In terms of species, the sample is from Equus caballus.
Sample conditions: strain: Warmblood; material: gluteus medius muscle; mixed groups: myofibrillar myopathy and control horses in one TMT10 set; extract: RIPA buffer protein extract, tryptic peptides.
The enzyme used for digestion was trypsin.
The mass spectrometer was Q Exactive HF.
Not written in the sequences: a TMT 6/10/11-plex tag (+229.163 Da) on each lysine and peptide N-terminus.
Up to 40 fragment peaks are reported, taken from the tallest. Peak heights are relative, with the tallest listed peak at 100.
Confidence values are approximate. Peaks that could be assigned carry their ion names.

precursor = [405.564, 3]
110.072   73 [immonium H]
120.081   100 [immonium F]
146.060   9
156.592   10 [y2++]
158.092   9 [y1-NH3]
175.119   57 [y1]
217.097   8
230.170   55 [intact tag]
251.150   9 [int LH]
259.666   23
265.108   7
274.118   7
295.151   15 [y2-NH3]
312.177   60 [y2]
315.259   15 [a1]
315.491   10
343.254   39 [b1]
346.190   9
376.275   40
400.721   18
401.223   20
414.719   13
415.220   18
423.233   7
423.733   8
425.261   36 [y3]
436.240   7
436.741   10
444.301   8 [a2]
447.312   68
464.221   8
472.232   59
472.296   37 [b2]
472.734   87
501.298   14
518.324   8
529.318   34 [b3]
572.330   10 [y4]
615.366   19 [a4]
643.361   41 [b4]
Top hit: LEGNFLHR
Estimated confidence: near certain
Not ruled out: none in contention
Molecular formula: C52[13C]4H88N15[15N]O14
Calculated mass: 1213.6770 Da
Matched intensity: 58%
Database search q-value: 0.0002
Species: Equus caballus
Neutral mass: 1213.670 Da
Residues the ladder does not order: none